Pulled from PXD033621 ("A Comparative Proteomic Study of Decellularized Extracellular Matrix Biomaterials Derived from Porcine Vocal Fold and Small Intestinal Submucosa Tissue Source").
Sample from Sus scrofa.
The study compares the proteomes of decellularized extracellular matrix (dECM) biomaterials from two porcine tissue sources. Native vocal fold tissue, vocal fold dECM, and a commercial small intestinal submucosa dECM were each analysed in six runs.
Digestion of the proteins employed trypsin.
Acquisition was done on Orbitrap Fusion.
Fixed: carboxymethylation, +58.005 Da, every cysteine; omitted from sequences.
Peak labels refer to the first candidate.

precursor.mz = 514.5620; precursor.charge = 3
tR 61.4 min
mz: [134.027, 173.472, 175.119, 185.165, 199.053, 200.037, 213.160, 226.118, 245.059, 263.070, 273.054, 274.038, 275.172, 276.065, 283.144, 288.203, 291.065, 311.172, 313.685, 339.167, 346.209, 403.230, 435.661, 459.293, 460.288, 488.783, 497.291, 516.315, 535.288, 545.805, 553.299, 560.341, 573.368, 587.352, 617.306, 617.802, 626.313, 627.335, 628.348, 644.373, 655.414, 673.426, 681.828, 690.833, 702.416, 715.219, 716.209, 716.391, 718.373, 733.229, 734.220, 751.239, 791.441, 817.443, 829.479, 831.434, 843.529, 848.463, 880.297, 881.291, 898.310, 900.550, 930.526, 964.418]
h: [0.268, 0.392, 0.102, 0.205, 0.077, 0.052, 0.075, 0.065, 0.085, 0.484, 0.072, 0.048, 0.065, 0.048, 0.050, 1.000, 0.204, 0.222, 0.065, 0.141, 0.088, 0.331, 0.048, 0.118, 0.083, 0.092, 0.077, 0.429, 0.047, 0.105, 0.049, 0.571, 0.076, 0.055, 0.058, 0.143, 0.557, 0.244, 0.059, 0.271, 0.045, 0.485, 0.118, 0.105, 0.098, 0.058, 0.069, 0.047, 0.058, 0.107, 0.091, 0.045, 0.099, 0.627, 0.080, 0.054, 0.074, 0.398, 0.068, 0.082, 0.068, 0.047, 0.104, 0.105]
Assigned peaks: 134.027: a1+ | 175.119: y1+ | 263.070: a2+ | 273.054: b2-H2O+ | 276.065: int CN | 288.203: y2+ | 291.065: b2+ | 313.685: y5-H2O++ | 403.230: y3+ | 488.783: y8++ | 516.315: y4+ | 545.805: y9++ | 617.306: y10-H2O++ | 617.802: y10-NH3++ | 626.313: y10++ | 644.373: y5+ | 681.828: y11-H2O++ | 690.833: y11++ | 733.229: b6-H2O+ | 734.220: b6-NH3+ | 751.239: b6+ | 791.441: y6+ | 831.434: y7-NH3+ | 848.463: y7+ | 880.297: b7-H2O+ | 898.310: b7+
Peptide candidates: {"CECNKGFQLDLR": 0.99}
PTMs: only the fixed ones
Precursor error: -0.5 ppm
Intensity explained: 52%
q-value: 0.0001
Another precursor seems to contribute: VLDELTLAR/2 at m/z 515.30, with 213.160: b2+ | 460.288: y4+ | 573.368: y5+ | 702.416: y6+ | 817.443: y7+ | 930.526: y8+